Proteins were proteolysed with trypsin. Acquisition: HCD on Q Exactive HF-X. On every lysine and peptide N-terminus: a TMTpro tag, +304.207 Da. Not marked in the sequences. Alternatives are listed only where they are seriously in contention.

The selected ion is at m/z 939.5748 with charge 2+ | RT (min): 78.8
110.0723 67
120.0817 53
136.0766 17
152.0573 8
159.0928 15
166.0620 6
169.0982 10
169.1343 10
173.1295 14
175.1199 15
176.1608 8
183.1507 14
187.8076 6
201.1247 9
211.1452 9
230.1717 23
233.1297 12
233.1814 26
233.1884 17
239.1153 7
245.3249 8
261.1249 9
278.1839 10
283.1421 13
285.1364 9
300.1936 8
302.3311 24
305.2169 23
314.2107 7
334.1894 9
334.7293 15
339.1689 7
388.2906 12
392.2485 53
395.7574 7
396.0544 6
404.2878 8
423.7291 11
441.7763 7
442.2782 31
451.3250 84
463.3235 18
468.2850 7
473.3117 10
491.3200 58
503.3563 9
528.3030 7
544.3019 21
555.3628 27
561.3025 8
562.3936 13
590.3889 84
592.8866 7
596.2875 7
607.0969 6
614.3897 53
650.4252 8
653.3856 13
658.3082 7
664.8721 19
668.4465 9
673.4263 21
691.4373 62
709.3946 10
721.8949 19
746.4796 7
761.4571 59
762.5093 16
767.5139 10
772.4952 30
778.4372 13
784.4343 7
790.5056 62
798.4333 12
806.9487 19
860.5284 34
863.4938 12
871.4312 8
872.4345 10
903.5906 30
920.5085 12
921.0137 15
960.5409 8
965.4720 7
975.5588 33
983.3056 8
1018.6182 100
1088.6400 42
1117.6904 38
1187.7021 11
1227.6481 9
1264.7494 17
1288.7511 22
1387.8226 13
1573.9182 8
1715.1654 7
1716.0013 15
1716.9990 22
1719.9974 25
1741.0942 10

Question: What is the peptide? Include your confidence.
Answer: SVVTVIDVFYK (confidence 99%)

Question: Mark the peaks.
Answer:
  120.0817 imm(F)
  136.0766 imm(Y)
  173.1295 internal VT-CO
  201.1247 internal VT
  300.1936 internal VVT
  305.2169 cleaved tag
  314.2107 internal TVI
  392.2485 b1
  451.3250 y1
  463.3235 a2
  473.3117 b2-H2O
  491.3200 b2
  562.3936 a3
  590.3889 b3
  614.3897 y2
  673.4263 b4-H2O
  691.4373 b4
  761.4571 y3
  762.5093 a5
  772.4952 b5-H2O
  790.5056 b5
  860.5284 y4
  903.5906 b6
  975.5588 y5
  1018.6182 b7
  1088.6400 y6
  1117.6904 b8
  1187.7021 y7
  1264.7494 b9
  1288.7511 y8
  1387.8226 y9

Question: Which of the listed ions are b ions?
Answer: b1, b2, b3, b4, b5, b6, b7, b8 and b9.